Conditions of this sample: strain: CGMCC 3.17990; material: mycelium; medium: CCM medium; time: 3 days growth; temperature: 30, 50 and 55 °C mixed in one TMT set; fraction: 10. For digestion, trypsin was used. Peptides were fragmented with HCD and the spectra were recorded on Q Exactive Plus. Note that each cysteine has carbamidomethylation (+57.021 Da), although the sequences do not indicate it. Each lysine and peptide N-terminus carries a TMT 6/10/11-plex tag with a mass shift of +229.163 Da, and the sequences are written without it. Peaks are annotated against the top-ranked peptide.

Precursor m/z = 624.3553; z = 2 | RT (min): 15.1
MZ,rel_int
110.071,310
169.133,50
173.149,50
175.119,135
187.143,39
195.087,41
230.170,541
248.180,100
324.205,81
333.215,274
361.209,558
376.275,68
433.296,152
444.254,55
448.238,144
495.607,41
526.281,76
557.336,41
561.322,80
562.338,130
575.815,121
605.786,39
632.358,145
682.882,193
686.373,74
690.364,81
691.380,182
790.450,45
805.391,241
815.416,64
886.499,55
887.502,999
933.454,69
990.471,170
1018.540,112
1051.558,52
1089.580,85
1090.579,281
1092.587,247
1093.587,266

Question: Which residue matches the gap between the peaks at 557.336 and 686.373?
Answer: For a gap of 129.037, the match is glutamate (E), with residue mass 129.043.

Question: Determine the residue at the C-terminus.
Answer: Lysine, i.e. K.

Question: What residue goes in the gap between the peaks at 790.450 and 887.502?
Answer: That is a gap of 97.052, so it matches proline (P) (residue mass 97.053).

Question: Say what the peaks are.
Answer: y1 376.275 | y2 433.296 | y3 562.338 | y4 691.380 | y5 790.450 | y6 887.502 | y6 2+ 444.254 | b1 361.209 | b3 557.336 | b4 686.373 | b5 815.416 | a1 333.215 | tag ion 230.170

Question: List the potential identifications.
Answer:
1. MPVEEGK | very strong, 99%

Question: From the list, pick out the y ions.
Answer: y1, y2, y3, y4, y5 and y6.

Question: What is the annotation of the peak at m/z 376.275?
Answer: The annotation at m/z 376.275 is y1, which stands for the last residue (K), charge 1+.